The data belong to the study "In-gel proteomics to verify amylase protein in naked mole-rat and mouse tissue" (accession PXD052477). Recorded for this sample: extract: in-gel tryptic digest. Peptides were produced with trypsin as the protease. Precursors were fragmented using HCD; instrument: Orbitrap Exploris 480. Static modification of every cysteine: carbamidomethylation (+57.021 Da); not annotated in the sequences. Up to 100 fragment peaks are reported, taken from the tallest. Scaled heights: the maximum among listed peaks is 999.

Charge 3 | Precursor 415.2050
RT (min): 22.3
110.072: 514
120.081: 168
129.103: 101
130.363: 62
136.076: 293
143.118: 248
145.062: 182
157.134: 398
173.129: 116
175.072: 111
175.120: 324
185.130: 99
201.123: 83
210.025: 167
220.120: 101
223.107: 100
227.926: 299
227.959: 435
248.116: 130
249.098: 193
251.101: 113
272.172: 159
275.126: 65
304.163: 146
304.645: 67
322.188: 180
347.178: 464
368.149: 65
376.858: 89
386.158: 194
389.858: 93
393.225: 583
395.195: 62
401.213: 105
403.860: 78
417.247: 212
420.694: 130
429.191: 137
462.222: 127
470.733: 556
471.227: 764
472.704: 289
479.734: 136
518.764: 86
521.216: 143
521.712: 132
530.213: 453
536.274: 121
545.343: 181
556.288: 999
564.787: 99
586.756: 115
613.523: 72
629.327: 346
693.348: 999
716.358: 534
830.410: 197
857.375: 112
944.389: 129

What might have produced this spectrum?
DGLQHHYAFR
P(correct): 99%

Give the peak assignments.
imm. H at 110.072; imm. F at 120.081; imm. Y at 136.076; a2 at 145.062; y1 at 175.120; int(HH) at 275.126; y2 at 322.188; y5 2+ at 347.178; y3 at 393.225; y7-NH3 2+ at 471.227; y7 2+ at 479.734; y8 2+ at 536.274; y4 at 556.288; y9 2+ at 564.787; y5 at 693.348; y6 at 830.410

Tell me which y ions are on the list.
y1, y2, y3, y4, y5, y6, y7, y8 and y9.

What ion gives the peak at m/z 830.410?
m/z 830.410 is labelled y6, which refers to the last 6 residues (HHYAFR), charge 1+.